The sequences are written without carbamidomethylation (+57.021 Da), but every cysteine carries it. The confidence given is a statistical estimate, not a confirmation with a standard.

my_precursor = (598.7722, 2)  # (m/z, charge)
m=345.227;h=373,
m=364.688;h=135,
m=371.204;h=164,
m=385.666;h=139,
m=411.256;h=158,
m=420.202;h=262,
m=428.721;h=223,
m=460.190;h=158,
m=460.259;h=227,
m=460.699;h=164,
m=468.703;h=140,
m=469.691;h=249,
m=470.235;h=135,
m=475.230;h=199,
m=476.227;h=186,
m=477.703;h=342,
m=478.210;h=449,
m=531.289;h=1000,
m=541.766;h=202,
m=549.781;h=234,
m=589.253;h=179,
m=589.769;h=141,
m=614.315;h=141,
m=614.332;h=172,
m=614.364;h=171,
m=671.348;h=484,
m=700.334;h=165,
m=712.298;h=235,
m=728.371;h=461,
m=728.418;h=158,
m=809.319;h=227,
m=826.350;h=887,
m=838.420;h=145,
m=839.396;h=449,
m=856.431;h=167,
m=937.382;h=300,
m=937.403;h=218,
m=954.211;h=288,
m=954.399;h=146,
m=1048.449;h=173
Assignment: LEQGGT(+79.97)ADGLR
Certainty: 99%
Theoretical neutral mass: 1195.5234 Da | Precursor error: +5.4 ppm | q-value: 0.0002 | Protein match: U4/U6.U5 tri-snRNP-associated protein 1 (SART1, O43290) | Location: 351-361 | Protein's organism: Homo sapiens | Neutral mass: 1195.530 Da
Fragment ions:
y3	345.227
y8-98(2+)	364.688
y9-98(2+)	428.721
y4	460.259
y9-18(2+)	468.703
y9(2+)	477.703
y5	531.289
precursor-98(2+)	549.781
precursor-18(2+)	589.769
y6-98	614.332
y7-98	671.348
y6	712.298
y8-98	728.371
y8-17	809.319
y8	826.350
y9-98	856.431
y9-17	937.382
y9	954.399

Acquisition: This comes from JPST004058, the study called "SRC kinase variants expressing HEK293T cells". The sample is from Homo sapiens. The sample: strain: HEK293T; material: cell lysate; extract: TiO2 phosphopeptide enrichment. For digestion, trypsin was used.